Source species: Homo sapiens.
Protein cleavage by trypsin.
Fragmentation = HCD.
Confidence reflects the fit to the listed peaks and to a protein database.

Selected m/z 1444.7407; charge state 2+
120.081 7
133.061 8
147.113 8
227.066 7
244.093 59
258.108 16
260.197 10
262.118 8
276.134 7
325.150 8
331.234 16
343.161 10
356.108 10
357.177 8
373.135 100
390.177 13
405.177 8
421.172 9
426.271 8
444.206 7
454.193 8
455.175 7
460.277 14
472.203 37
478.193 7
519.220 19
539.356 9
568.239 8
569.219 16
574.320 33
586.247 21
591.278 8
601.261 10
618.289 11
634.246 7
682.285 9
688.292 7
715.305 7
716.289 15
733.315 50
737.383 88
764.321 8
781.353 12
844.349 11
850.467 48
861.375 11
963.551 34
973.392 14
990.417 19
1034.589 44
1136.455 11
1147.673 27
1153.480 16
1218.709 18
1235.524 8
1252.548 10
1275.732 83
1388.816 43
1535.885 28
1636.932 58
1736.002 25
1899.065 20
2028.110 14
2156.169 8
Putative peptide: DQEVNFQEYVTFLGALALIYNEALK
Probability correct: 0.99
Chemical formula: C134H202N30O41; Bonds covered: 23 of 24; Protein match: Protein S100-A6 (S100A6, P06703); Organism: Homo sapiens; Precursor neutral mass: 2887.467 Da; Residues whose order the peaks leave open: D1-Q2
Peak assignments:
- b3, 373.135
- y6, 737.383
- y12, 1275.732
- b2, 244.093
- y15, 1636.932
- b6, 733.315
- y7, 850.467
- y9, 1034.589
- y13, 1388.816
- b4, 472.203
- y8, 963.551
- y5, 574.320
- y14, 1535.885
- y10, 1147.673
- y16, 1736.002
- b5, 586.247
- y17, 1899.065
- b8, 990.417
- int NFQE, 519.220
- y11, 1218.709
- int QE, 258.108
- y3, 331.234
- b9, 1153.480
- b5-NH3, 569.219
- b6-NH3, 716.289
- y18, 2028.110
- b8-NH3, 973.392
- y4, 460.277
- int NFQ, 390.177
- b7, 861.375
- b7-NH3, 844.349
- b9-NH3, 1136.455
- y2, 260.197
- b10, 1252.548
- int EVN, 343.161
- b3-NH3, 356.108
- int QEY, 421.172
- int NF, 262.118
- y19, 2156.169
- b10-NH3, 1235.524
- b4-H2O, 454.193
- b5-H2O, 568.239
- y1, 147.113
- int EVN-H2O, 325.150
- int FQE, 405.177
- int QEV, 357.177
- a4, 444.206
- int FQ, 276.134
- b2-NH3, 227.066
- b4-NH3, 455.175
- immonium F, 120.081
- int YNEA, 478.193
- b6-H2O, 715.305